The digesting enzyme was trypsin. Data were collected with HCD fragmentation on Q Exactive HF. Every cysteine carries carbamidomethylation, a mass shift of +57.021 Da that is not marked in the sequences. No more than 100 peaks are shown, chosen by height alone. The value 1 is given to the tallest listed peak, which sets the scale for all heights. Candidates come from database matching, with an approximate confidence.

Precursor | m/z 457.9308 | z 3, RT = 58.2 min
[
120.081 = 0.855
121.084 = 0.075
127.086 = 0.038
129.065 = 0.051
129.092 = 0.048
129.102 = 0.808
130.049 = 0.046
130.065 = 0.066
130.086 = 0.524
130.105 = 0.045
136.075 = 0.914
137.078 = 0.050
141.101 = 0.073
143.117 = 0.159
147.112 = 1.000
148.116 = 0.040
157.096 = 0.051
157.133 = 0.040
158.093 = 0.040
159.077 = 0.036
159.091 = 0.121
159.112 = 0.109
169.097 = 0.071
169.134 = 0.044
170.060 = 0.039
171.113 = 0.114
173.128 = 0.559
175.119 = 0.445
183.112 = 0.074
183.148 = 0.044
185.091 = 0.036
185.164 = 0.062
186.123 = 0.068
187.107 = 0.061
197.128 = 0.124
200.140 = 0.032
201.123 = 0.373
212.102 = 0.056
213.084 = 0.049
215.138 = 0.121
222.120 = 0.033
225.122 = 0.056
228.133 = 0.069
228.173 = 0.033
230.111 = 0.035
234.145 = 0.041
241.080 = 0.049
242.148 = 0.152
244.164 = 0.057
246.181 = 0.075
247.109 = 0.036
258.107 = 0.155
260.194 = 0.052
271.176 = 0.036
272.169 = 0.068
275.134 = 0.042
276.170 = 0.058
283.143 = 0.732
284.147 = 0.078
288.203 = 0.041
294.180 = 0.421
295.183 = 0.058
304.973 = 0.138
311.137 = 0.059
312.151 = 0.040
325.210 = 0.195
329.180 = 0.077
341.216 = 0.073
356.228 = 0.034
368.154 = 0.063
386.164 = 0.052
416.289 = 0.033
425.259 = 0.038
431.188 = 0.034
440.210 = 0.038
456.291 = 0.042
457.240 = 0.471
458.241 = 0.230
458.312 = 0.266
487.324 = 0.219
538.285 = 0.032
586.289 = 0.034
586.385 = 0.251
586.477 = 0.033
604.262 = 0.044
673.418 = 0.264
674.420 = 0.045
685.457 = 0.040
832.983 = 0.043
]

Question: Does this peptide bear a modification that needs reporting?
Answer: No.

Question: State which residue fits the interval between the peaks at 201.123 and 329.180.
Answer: With a residue mass of 128.059, glutamine (Q) matches the gap of 128.057.

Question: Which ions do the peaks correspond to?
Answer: 147.112 y1, 246.181 y2, 487.324 y4, 244.164 y4(2+), 586.385 y5, 673.418 y6, 201.123 b2, 329.180 b3, 586.289 b5, 129.102 y1-18, 130.086 y1-17, 356.228 y3-18, 183.112 b2-18, 312.151 b3-17, 440.210 b4-18, 173.128 a2, 341.216 int. VLQ, 368.154 int. QEQ-18, 386.164 int. QEQ, 148.116 y1 M+1, 674.420 y6 M+1

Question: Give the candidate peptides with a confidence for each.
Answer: TVQEQLSVLQVK [very high]

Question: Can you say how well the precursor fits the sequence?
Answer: Referenced to the computed m/z of 457.9329, the error is -4.6 ppm.